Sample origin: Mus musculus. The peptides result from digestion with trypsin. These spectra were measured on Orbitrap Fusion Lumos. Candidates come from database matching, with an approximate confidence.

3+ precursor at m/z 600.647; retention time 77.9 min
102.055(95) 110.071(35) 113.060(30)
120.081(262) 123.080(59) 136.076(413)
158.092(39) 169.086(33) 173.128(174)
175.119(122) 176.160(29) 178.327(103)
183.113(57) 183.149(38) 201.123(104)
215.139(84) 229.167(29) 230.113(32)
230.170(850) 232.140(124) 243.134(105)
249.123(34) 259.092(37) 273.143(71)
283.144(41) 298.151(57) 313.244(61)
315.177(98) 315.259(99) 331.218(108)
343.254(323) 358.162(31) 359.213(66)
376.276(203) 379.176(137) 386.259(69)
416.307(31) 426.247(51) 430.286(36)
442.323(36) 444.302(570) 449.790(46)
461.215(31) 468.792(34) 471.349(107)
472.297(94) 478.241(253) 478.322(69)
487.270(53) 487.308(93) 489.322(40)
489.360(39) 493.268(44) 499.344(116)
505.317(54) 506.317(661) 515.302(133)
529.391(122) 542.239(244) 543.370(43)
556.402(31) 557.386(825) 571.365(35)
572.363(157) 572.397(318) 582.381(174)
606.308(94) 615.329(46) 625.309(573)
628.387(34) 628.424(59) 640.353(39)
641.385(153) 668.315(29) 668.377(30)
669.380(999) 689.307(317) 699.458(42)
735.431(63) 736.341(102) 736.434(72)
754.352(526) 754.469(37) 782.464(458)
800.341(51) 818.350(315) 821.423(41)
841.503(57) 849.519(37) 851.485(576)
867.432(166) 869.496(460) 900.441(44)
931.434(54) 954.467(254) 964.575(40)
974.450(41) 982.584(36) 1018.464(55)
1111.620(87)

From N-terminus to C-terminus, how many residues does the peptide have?
12 residues in total.

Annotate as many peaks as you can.
175.119	y1+
232.140	y2+
379.176	y3+
542.239	y4+
689.307	y5+
818.350	y6+
931.434	y7+
1018.464	y8+
343.254	b1+
506.317	b2+
669.380	b3+
782.464	b4+
869.496	b5+
982.584	b6+
1111.620	b7+
158.092	y1-NH3+
315.177	y3-CH4SO+
478.241	y4-CH4SO+
625.309	y5-CH4SO+
754.352	y6-CH4SO+
800.341	y6-H2O+
867.432	y7-CH4SO+
954.467	y8-CH4SO+
851.485	b5-H2O+
964.575	b6-H2O+
315.259	a1+
478.322	a2+
641.385	a3+
754.469	a4+
841.503	a5+
173.128	int. LS-CO
183.113	int. LS-H2O
201.123	int. LS
215.139	int. LE-CO
243.134	int. LE
102.055	imm. E
120.081	imm. F
136.076	imm. Y
230.170	tag ion

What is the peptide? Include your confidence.
(+229.16)-IYYLSLEFYM(+15.99)GR
Confidence in the match: confident, 99%

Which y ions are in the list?
y1, y2, y3, y4, y5, y6, y7 and y8.